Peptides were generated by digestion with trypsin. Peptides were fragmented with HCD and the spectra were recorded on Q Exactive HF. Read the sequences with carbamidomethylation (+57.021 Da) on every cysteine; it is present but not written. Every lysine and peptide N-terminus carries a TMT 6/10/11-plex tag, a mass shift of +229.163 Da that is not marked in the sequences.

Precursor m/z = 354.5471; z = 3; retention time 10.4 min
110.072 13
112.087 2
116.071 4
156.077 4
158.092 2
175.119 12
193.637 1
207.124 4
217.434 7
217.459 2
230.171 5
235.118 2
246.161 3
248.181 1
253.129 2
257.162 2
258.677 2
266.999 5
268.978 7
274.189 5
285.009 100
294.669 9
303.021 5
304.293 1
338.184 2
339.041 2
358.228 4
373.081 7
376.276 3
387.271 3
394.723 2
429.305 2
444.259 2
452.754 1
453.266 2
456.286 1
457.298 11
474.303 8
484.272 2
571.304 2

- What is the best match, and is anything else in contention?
  RSDSLVR
Chance of being right: 98%
Competing matches: none in contention

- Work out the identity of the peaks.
  112.087,Imm-R-NH3
158.092,y1-NH3
175.119,y1
193.637,b1++
230.171,tag ion
257.162,y2-NH3
274.189,y2
294.669,b3++
338.184,b4++
387.271,y3
394.723,b5++
444.259,b6++
474.303,y4
571.304,b3-NH3

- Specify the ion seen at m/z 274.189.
  m/z 274.189 is identified as y2, representing the last 2 residues (VR), charge 1+.

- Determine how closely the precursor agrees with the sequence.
  The mass error is +0.3 ppm, as the calculated m/z is 354.5470.

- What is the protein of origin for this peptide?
  FHF complex subunit HOOK-interacting protein 1B (Fhip1b, Q66H54), residues 668 to 674; it is shared, with other genes numbering 1.